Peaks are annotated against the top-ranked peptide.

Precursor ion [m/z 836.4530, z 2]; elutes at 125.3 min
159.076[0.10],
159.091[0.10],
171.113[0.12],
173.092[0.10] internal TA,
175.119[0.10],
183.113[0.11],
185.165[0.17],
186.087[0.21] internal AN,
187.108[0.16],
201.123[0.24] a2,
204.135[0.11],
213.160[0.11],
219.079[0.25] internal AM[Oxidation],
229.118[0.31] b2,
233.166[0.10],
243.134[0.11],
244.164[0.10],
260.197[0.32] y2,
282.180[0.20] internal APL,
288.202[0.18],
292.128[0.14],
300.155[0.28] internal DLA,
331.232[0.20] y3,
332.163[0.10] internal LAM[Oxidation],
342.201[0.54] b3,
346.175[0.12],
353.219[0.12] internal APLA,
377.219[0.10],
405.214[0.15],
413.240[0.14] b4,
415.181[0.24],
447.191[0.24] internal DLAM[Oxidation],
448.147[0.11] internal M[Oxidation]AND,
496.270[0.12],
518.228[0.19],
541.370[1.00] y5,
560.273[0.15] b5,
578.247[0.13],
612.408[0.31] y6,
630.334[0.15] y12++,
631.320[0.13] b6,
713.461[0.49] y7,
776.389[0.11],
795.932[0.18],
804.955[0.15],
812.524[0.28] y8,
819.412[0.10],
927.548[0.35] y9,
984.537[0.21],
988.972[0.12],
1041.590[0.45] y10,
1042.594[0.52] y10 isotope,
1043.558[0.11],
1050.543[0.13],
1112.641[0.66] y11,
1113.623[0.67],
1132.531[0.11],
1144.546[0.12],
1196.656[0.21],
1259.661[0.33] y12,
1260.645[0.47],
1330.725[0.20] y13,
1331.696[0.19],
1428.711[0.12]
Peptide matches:
1. IDLAM[Oxidation]ANDVTAPLAIK	very strong
Molecular formula: C73H126N18O24S
Theoretical neutral mass: 1670.8913 Da
Explained intensity: 59%
Bond coverage: 12 of 15
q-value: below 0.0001
Precursor neutral mass: 1670.891 Da
Stretches of unproven order: I1-D2, P12-L13, I15-K16

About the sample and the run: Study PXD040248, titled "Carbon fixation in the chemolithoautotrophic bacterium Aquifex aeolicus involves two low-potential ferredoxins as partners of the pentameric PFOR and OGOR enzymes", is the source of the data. Organism of origin: Aquifex aeolicus. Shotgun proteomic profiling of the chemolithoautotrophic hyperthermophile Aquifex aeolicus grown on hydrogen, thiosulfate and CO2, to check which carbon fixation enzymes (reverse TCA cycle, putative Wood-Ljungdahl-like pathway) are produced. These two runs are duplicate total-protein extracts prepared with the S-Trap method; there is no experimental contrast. Sample conditions: strain: VF5; material: cells; medium: SME mineral medium with thiosulfate under H2/CO2; time: late exponential phase; extract: total protein extract (5% SDS), S-Trap digestion. enzyme=trypsin. Note that the data were acquired on Q Exactive with HCD fragmentation.